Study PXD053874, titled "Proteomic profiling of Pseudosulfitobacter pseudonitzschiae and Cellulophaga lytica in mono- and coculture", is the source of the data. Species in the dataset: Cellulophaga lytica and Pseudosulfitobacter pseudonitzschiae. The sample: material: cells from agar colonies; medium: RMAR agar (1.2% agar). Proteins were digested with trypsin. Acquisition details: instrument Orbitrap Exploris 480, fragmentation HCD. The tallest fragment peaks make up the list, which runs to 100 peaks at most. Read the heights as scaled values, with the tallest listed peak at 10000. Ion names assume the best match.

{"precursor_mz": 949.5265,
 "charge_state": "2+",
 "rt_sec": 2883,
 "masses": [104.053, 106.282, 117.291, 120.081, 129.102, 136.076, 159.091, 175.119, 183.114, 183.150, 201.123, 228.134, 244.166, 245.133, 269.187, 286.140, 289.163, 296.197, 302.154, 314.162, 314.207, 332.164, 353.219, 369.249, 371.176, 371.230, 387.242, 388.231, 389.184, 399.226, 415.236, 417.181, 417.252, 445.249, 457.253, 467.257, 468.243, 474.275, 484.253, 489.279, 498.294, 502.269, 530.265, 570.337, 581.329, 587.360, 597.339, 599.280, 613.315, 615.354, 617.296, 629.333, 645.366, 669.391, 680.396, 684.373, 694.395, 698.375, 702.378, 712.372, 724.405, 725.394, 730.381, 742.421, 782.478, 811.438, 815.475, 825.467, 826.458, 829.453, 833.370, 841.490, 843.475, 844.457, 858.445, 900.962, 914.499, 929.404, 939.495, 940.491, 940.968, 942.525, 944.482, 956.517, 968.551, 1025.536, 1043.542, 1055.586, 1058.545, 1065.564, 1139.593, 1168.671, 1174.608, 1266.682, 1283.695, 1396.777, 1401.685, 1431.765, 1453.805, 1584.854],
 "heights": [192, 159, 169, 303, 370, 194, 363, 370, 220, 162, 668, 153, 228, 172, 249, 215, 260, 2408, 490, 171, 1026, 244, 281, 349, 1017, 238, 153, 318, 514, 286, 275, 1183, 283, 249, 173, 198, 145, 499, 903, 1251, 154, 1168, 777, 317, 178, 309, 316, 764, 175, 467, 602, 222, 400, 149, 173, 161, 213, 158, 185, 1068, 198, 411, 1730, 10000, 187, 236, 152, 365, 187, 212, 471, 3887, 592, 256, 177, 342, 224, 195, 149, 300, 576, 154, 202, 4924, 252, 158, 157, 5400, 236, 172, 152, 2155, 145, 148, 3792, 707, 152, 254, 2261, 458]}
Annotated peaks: 104.05 -> imm(M), 175.12 -> y1, 183.11 -> b2-18, 201.12 -> b2, 245.13 -> LM internal, 286.14 -> GLD internal, 289.16 -> y2, 296.20 -> b3-18, 302.15 -> LMG internal, 314.21 -> b3, 332.16 -> SLM internal, 353.22 -> VPGV internal, 388.23 -> y3, 389.18 -> SLMG internal, 399.23 -> GLDI internal, 415.24 -> LMGL internal, 417.18 -> MGLD internal, 417.25 -> a4, 445.25 -> b4, 474.28 -> a5, 489.28 -> y4, 502.27 -> b5, 570.34 -> y5-18, 587.36 -> a6, 597.34 -> b6-18, 615.35 -> b6, 645.37 -> y6, 712.37 -> b7-18, 724.41 -> y7-18, 725.39 -> y7-17, 730.38 -> b7, 742.42 -> y7, 841.49 -> y8, 939.50 -> y9-17, 942.53 -> b9, 956.52 -> y9, 1055.59 -> y10, 1168.67 -> y11, 1266.68 -> y12-17, 1283.70 -> y12, 1396.78 -> y13, 1453.81 -> y14, 1584.85 -> y15
Suggested sequence: ISLMGLDIVDVPGVTVNR
ID confidence: 0.99
Other candidates: nothing close
Modifications: none
Calculated monoisotopic mass: 1897.0343 Da
Mass error: +2.2 ppm
Intensity explained: 76%
Bond coverage: 15 of 17
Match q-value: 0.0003
Protein match: Acetyl-CoA acetyltransferase (Celly_2544, F0RIL7)
Species: Cellulophaga lytica
Measured neutral mass: 1897.038 Da
Order taken from the database: I1-S2, G13-V14